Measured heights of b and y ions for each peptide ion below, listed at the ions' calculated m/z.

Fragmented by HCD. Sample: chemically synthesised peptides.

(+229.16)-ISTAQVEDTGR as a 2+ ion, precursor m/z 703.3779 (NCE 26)
175.119   10 = y1
232.140   2 = y2
333.188   100 = y3
343.254   26 = b1
430.286   6 = b2
448.215   12 = y4
531.334   6 = b3
577.258   3 = y5
602.371   8 = b4
676.326   3 = y6
730.430   13 = b5
804.385   3 = y7
829.498   10 = b6
875.422   4 = y8
958.541   13 = b7
976.469   6 = y9
1063.501   30 = y10
1073.568   62 = b8
1174.615   3 = b9
1231.637   4 = b10

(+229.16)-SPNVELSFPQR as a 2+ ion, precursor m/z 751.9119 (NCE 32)
175.119   29 = y1
303.178   2 = y2
317.202   100 = b1
400.230   18 = y3
528.298   11 = b3
547.299   9 = y4
593.814   7 = y10²⁺
627.366   16 = b4
634.331   11 = y5
747.415   32 = y6
756.409   35 = b5
869.493   15 = b6
876.457   17 = y7
956.525   27 = b7
975.526   9 = y8
1089.569   6 = y9
1103.593   24 = b8
1186.621   90 = y10
1328.705   11 = b10

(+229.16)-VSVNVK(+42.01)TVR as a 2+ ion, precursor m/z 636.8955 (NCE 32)
175.119   100 = y1
274.187   9 = y2
329.239   78 = b1
375.235   9 = y3
416.271   28 = b2
449.782   11 = b6²⁺
500.305   21 = b7²⁺
515.339   18 = b3
545.341   9 = y4
629.382   43 = b4
644.409   11 = y5
728.450   42 = b5
758.452   20 = y6
857.520   15 = y7
898.556   24 = b6
944.552   80 = y8
999.604   20 = b7
1098.672   10 = b8

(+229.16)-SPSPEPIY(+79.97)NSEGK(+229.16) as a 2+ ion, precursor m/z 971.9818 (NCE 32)
317.202   100 = b1
376.276   20 = y1
414.255   6 = b2
433.297   41 = y2
501.287   47 = b3
562.340   9 = y3
608.794   27 = y8²⁺
649.372   15 = y4
721.842   22 = y10²⁺
727.382   57 = b5
763.415   12 = y5
813.884   39 = y12²⁺
937.519   8 = b7
1006.444   13 = y6
1180.549   4 = b8
1216.581   49 = y8
1294.592   3 = b9
1442.677   20 = y10
1510.666   6 = b11
1567.688   3 = b12
1626.761   21 = y12

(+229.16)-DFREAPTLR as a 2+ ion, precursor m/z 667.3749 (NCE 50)
175.119   100 = y1
288.203   10 = y2
345.197   46 = b1
389.208   3 = b4²⁺
486.303   14 = y4
492.266   14 = b2
495.280   6 = y8²⁺
557.341   19 = y5
648.367   4 = b3
686.383   10 = y6
777.409   2 = b4

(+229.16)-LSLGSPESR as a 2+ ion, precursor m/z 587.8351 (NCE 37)
175.119   31 = y1
262.151   100 = y2
343.254   30 = b1
430.286   25 = b2
488.246   8 = y4
543.370   15 = b3
575.278   4 = y5
600.392   26 = b4
632.300   14 = y6
687.424   52 = b5
745.384   11 = y7
784.477   1 = b6
832.416   45 = y8
913.519   40 = b7
1000.551   12 = b8

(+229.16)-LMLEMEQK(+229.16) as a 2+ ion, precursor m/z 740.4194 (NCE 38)
343.254   100 = b1
376.276   48 = y1
474.295   80 = b2
504.334   47 = y2
587.379   34 = b3
633.377   23 = y3
716.421   54 = b4
764.417   30 = y4
847.462   18 = b5
893.460   20 = y5
976.505   20 = b6
1006.544   19 = y6
1104.563   8 = b7
1137.584   23 = y7

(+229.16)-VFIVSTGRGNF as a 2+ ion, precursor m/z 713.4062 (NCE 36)
166.086   19 = y1
329.239   62 = b1
476.307   63 = b2
545.335   19 = b8²⁺
550.273   10 = y5
573.845   10 = b9²⁺
589.391   58 = b3
630.867   19 = b10²⁺
651.321   11 = y6
688.460   46 = b4
738.353   28 = y7
775.492   24 = b5
837.421   39 = y8
876.539   6 = b6
950.505   58 = y9
1097.574   100 = y10

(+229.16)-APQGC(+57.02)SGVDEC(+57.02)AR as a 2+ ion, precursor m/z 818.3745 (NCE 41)
175.119   41 = y1
246.156   10 = y2
301.207   81 = b1
398.260   5 = b2
406.187   26 = y3
526.319   14 = b3
535.229   100 = y4
583.340   9 = b4
650.256   14 = y5
668.274   3 = y12²⁺
743.371   8 = b5
749.325   4 = y6
806.346   14 = y7
830.403   6 = b6
887.424   19 = b7
893.378   15 = y8
986.493   5 = b8
1053.409   6 = y9
1101.520   12 = b9
1110.430   32 = y10
1230.562   4 = b10
1238.489   7 = y11
1335.542   53 = y12
1390.593   3 = b11

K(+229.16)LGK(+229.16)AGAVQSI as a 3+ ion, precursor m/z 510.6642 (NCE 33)
132.102   14 = y1
219.134   32 = y2
264.689   1 = b3²⁺
347.193   5 = y3
443.318   9 = b4²⁺
446.261   1 = y4
471.349   2 = b2
507.347   12 = b6²⁺
528.371   4 = b3
542.866   99 = b7²⁺
592.400   100 = b8²⁺
656.429   75 = b9²⁺
699.945   14 = b10²⁺

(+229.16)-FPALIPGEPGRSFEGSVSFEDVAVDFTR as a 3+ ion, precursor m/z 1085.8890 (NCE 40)
175.119   39 = y1
276.167   7 = y2
377.239   92 = b1
423.235   100 = y3
474.291   10 = b2
538.262   12 = y4
545.328   43 = b3
637.330   6 = y5
658.413   79 = b4
682.898   3 = b11²⁺
708.367   12 = y6
771.497   50 = b5
807.436   77 = y7
864.470   3 = b14²⁺
922.463   16 = y8
925.571   2 = b7
936.496   3 = b16²⁺
986.031   3 = b17²⁺
1024.490   4 = y18²⁺
1029.547   4 = b18²⁺
1051.505   6 = y9
1054.613   10 = b8
1101.527   44 = y20²⁺
1198.574   5 = y10
1225.115   11 = b21²⁺
1243.085   34 = y23²⁺
1274.650   2 = b22²⁺
1285.606   15 = y11
1299.627   7 = y24²⁺
1356.169   4 = y25²⁺
1384.674   4 = y12
1391.688   3 = y26²⁺
1440.214   29 = y27²⁺
1471.706   3 = y13
1528.728   13 = y14
1541.274   3 = b27²⁺
1657.770   2 = y15
1891.871   2 = y17

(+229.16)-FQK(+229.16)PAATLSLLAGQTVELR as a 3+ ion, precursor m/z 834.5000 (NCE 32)
175.119   20 = y1
288.203   26 = y2
377.239   8 = b1
417.246   5 = y3
431.781   34 = b3²⁺
505.297   6 = b2
515.826   15 = b5²⁺
516.314   9 = y4
551.345   31 = b6²⁺
601.869   51 = b7²⁺
617.362   9 = y5
658.411   52 = b8²⁺
701.927   88 = b9²⁺
745.420   8 = y6
758.469   75 = b10²⁺
802.442   100 = y7
815.011   71 = b11²⁺
820.473   6 = y16²⁺
850.529   46 = b12²⁺
862.555   8 = b3
873.479   66 = y8
879.040   12 = b13²⁺
943.069   9 = b14²⁺
986.563   45 = y9
993.593   8 = b15²⁺
999.101   6 = y17²⁺
1063.131   9 = y18²⁺
1099.647   17 = y10
1107.649   12 = b17²⁺
1164.191   8 = b18²⁺
1186.679   31 = y11
1299.763   11 = y12
1400.811   11 = y13
1402.846   5 = b9
1471.848   6 = y14
1639.938   12 = y16

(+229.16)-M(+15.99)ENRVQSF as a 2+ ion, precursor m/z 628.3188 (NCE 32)
166.086   49 = y1
253.118   56 = y2
377.206   21 = b1
381.177   19 = y3
388.700   28 = b4²⁺
438.234   5 = b5²⁺
502.263   35 = b6²⁺
506.248   33 = b2
545.779   30 = b7²⁺
636.346   14 = y5
750.389   100 = y6
776.392   5 = b4
879.432   63 = y7

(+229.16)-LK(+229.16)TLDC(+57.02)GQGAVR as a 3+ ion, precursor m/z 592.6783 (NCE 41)
175.119   94 = y1
274.187   7 = y2
343.254   27 = b1
345.224   4 = y3
350.760   17 = b2²⁺
401.284   27 = b3²⁺
402.246   15 = y4
457.826   18 = b4²⁺
515.339   90 = b5²⁺
530.305   6 = y5
587.326   22 = y6
595.354   20 = b6²⁺
623.865   27 = b7²⁺
687.894   30 = b8²⁺
700.512   3 = b2
716.405   53 = b9²⁺
717.390   25 = y11²⁺
747.357   100 = y7
751.924   13 = b10²⁺
862.384   23 = y8
975.468   12 = y9
1029.671   3 = b5
1076.515   18 = y10
1189.702   2 = b6
1246.723   2 = b7